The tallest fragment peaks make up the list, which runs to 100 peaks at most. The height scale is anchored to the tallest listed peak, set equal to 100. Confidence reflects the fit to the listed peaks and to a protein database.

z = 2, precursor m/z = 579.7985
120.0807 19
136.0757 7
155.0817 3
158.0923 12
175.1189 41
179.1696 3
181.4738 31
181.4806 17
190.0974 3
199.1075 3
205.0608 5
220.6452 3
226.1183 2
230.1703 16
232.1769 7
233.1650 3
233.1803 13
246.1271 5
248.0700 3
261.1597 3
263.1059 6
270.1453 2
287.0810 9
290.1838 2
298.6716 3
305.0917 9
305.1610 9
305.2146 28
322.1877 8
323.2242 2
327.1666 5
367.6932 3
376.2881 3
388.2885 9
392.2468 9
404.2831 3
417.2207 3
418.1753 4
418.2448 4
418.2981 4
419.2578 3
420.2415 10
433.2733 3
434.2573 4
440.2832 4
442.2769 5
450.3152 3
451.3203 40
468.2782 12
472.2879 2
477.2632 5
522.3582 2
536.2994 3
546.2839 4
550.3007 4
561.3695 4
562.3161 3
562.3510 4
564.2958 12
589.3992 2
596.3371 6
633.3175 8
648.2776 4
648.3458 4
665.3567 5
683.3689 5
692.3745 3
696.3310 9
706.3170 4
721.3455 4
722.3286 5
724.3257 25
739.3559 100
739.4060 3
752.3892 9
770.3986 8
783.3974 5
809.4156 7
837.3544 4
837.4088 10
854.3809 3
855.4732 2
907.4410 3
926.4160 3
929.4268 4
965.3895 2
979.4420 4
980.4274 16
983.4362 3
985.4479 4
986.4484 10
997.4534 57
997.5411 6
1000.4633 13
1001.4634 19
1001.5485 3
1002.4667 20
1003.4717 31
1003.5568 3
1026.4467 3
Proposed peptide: (tmtpro)-DGSC(cam)LFR
Probability correct: 99%
PTMs: a TMTpro tag on the N-terminus and carbamidomethylation on C4 | Precursor mass error: +0.1 ppm | Matched intensity: 39% | Observed mass: 1157.582 Da | Residues the ladder does not order: none
Fragment matches:
120.0807 → immonium F
158.0923 → y1-NH3
175.1189 → y1
287.0810 → int. GSC(cam)-H2O
305.0917 → int. GSC(cam)
305.1610 → y2-NH3
305.2146 → tag ion
322.1877 → y2
392.2468 → a1
418.1753 → int. GSC(cam)L
418.2448 → y3-NH3
420.2415 → b1
477.2632 → b2
536.2994 → a3
546.2839 → b3-H2O
564.2958 → b3
696.3310 → a4
706.3170 → b4-H2O
721.3455 → y6-H2O
722.3286 → y6-NH3
724.3257 → b4
739.3559 → y6
809.4156 → a5
837.4088 → b5

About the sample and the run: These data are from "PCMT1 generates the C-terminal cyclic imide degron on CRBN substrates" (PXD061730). The study's record names Homo sapiens and Mus musculus. Sample conditions: run type: fraction series; material: hippocampus; tmt channels: wild type and Crbn knockout mice (4 each); fraction: 7. Proteolysis: trypsin. Mass spectrometer: Orbitrap Eclipse. Fragmentation method: HCD.